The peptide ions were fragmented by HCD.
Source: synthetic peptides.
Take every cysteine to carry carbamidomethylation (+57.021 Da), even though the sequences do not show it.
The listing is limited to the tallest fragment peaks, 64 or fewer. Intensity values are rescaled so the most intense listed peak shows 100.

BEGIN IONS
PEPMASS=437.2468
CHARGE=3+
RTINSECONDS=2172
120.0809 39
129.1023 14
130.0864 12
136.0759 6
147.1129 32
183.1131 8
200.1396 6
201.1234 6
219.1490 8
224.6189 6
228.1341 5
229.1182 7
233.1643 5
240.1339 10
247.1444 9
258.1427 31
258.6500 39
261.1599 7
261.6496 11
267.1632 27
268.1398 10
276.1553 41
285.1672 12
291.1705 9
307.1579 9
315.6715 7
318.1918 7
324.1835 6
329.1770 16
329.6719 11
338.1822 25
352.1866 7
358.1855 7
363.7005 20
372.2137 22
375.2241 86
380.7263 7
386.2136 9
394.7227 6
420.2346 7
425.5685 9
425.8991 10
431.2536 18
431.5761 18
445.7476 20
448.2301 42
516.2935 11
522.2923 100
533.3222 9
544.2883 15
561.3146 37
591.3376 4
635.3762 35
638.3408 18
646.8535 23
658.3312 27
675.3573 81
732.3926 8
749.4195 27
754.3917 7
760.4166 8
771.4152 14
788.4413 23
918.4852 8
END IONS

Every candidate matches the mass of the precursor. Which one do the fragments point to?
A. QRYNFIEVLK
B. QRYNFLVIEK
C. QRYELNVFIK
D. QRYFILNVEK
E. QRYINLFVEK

Candidate E. Series b and y, matched ions: 5 for A, 6 for B, 5 for C, 7 for D and 17 for E.

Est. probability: 0.99
Assigned peaks:
mz,ion
147.1129,y1
276.1553,y2
375.2241,y3
522.2923,y4
261.6496,y4 2+
635.3762,y5
318.1918,y5 2+
749.4195,y6
591.3376,y9 2+
285.1672,b2
448.2301,b3
224.6189,b3 2+
561.3146,b4
675.3573,b5
338.1822,b5 2+
788.4413,b6
394.7227,b6 2+
129.1023,y1-H2O
130.0864,y1-NH3
258.1427,y2-H2O
732.3926,y6-NH3
268.1398,b2-NH3
544.2883,b4-NH3
658.3312,b5-NH3
329.1770,b5-H2O 2+
329.6719,b5-NH3 2+
771.4152,b6-NH3
386.2136,b6-NH3 2+
918.4852,b7-NH3
420.2346,a3
533.3222,a4
431.5761,p-NH3 3+
200.1396,internal-IN-CO
201.1234,internal-VE-CO
219.1490,internal-FV-CO
228.1341,internal-IN
229.1182,internal-VE
233.1643,internal-LF-CO
247.1444,internal-FV
261.1599,internal-LF
120.0809,F immonium
136.0759,Y immonium